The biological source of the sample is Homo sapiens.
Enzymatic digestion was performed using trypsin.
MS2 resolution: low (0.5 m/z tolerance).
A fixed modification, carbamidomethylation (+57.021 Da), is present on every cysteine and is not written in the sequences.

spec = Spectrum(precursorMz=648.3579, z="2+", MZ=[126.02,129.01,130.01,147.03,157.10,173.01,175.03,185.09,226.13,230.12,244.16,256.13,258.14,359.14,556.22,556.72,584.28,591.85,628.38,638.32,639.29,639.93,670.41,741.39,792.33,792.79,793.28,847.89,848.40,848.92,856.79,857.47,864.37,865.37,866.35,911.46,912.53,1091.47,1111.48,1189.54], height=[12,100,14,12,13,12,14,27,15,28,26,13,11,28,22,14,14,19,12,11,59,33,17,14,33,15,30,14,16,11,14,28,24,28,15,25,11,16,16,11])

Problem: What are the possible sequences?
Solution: LAAEGLAHRTEK
Confidence: confident

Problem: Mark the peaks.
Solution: {"147.03": "y1", "670.41": "y5", "741.39": "y6", "911.46": "y8", "1111.48": "y10", "556.22": "y10^2", "591.85": "y11^2", "185.09": "b2", "256.13": "b3", "129.01": "y1-H2O", "258.14": "y2-H2O", "359.14": "y3-H2O", "157.10": "a2", "639.29": "precursor-H2O^2", "912.53": "y8 M+1"}